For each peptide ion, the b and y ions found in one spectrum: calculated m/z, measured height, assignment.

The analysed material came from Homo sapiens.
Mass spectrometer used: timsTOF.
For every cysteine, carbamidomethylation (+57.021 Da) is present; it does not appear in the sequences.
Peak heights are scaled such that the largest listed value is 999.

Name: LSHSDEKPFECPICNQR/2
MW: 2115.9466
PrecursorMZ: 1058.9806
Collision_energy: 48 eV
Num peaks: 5
425.2143 999 b4
540.2413 435 b5
669.2839 208 b6
797.3788 692 b7
947.4186 821 y7

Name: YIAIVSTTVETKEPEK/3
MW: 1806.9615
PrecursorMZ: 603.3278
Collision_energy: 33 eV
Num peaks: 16
277.1547 601 b2
348.1918 574 b3
373.2082 462 y3
530.7797 796 y9++
624.8195 712 y11++
630.3457 555 y5
674.3538 934 y12++
730.8958 906 y13++
731.3934 740 y6
766.4143 999 y14++
860.4360 601 y7
959.5044 897 y8
1060.5521 453 y9
1161.5997 592 y10
1248.6318 240 y11
1347.7002 407 y12

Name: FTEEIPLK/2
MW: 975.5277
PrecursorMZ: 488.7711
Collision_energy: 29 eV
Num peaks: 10
260.1969 691 y2
357.2496 551 y3
378.1660 570 b3
470.3337 728 y4
599.3763 392 y5
620.2926 728 b5
717.3454 252 b6
728.4189 710 y6
829.4666 999 y7
830.4294 93 b7

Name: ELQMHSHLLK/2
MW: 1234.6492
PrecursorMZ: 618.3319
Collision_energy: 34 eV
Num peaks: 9
371.1925 999 b3
373.2809 797 y3
510.3398 594 y4
639.2919 985 b5
734.4308 823 y6
863.3829 837 b7
865.4713 122 y7
976.4669 324 b8
993.5298 985 y8

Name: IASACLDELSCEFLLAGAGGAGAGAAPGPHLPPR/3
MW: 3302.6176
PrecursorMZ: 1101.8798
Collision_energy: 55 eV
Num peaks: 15
272.1605 793 b3
369.2245 401 y3
435.7509 999 y8++
471.2694 362 y9++
535.2987 607 y11++
599.3280 705 y13++
791.4159 509 y19++
860.3818 304 b8
870.4944 617 y8
973.4659 989 b9
978.0341 598 y22++
1069.5901 548 y11
1166.0868 725 y25++
1197.6487 529 y13
1344.6636 470 y28++

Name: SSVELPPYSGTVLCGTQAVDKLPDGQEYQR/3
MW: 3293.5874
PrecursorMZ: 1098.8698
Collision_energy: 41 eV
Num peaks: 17
274.1397 137 b3
403.1823 461 b4
516.2664 999 b5
595.2834 324 y4
613.3192 423 b6
674.8282 329 y11++
780.3635 126 y6
873.4352 115 b8
960.4673 209 b9
992.4432 439 y8
1039.5022 346 y18++
1105.5272 379 y9
1211.5870 318 y22++
1341.6450 395 y24++
1390.1714 335 y25++
1446.7135 318 y26++
1447.7175 329 y12

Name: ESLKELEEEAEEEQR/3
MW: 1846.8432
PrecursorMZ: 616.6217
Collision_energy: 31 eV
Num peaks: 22
303.1775 261 y2
330.1660 227 b3
381.1748 96 y6++
432.2201 318 y3
479.7400 168 b8++
544.2613 339 b9++
561.2627 896 y4
587.3035 258 b5
690.3053 635 y5
700.3876 292 b6
759.8495 237 y12++
761.3424 999 y6
816.3916 224 y13++
829.4302 408 b7
859.9076 199 y14++
890.3850 302 y7
958.4728 271 b8
1019.4276 28 y8
1087.5154 292 b9
1148.4702 177 y9
1287.5951 149 b11
1416.6377 121 b12

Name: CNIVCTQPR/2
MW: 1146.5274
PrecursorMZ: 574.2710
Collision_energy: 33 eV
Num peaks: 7
275.0808 405 b2
388.1649 347 b3
501.2780 108 y4
661.3086 914 y5
760.3770 999 y6
873.4611 486 y7
987.5040 351 y8

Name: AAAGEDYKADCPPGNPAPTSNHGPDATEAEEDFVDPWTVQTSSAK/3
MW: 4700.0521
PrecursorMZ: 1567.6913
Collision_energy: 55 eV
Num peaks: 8
392.2140 999 y4
621.3203 313 y6
992.4319 626 b10
1104.5684 650 y10
1152.4626 975 b11
1281.5511 626 b26++
1396.5963 397 b28++
1517.6326 975 b15

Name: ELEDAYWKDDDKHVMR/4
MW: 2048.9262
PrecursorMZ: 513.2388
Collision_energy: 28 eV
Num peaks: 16
271.6470 408 y4++
335.6945 639 y5++
393.2080 500 y6++
405.2278 634 y3
450.7214 366 y7++
508.2349 603 y8++
542.2867 432 y4
572.2824 542 y9++
665.3221 670 y10++
670.3817 414 y5
782.3723 652 y12++
785.4087 85 y6
839.8857 999 y13++
900.4356 286 y7
1015.4626 347 y8
1143.5575 274 y9